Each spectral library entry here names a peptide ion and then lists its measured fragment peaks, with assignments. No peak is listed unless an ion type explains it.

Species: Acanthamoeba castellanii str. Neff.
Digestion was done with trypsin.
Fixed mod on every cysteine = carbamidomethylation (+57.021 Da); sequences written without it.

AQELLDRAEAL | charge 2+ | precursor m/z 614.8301
101.071 ... 7.87 immonium Q
102.055 ... 8.97 immonium E
132.102 ... 13.08 y1
183.076 ... 27.94 b2-NH3
200.103 ... 49.55 b2
203.139 ... 10.51 y2
329.146 ... 17.14 b3
559.319 ... 12.00 y5
656.331 ... 3.70 y6-H2O
674.348 ... 29.51 y6
787.431 ... 59.41 y7
900.515 ... 52.73 y8
1011.542 ... 17.35 y9-H2O
1026.526 ... 19.02 b9
1029.556 ... 100.00 y9
Match confidence: almost certain

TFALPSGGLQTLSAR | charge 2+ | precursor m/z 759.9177
120.081 ... 2.11 immonium F
159.077 ... 4.41 int SA
175.119 ... 1.92 y1
185.092 ... 1.02 int PS
219.113 ... 1.11 int FA
221.129 ... 25.63 a2
249.123 ... 43.07 b2
299.135 ... 1.01 int PSGG
320.160 ... 37.94 b3
333.189 ... 1.58 y3
547.321 ... 3.15 y5
675.379 ... 2.87 y6
845.483 ... 2.76 y8
902.510 ... 7.76 y9
989.531 ... 15.67 y10
1068.568 ... 3.77 y11-H2O
1086.588 ... 100.00 y11
1199.660 ... 1.23 y12
Match confidence: almost certain

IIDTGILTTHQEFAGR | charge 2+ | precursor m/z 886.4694
110.072 ... 8.11 immonium H
175.119 ... 13.52 y1
199.181 ... 23.76 a2
227.176 ... 8.94 b2
272.159 ... 6.75 int TGI
303.177 ... 50.75 y3
387.187 ... 14.11 int IDTG
450.244 ... 8.07 y4
500.271 ... 24.79 b5
579.293 ... 6.02 y5
613.355 ... 13.94 b6
707.349 ... 17.46 y6
844.405 ... 29.50 y7
877.465 ... 8.66 precursor-H2O++
945.453 ... 35.64 y8
1046.503 ... 70.10 y9
1159.586 ... 100.00 y10
1272.671 ... 19.48 y11
1329.700 ... 31.09 y12
1430.745 ... 43.91 y13
1545.758 ... 61.40 y14
1658.856 ... 16.31 y15
Match confidence: almost certain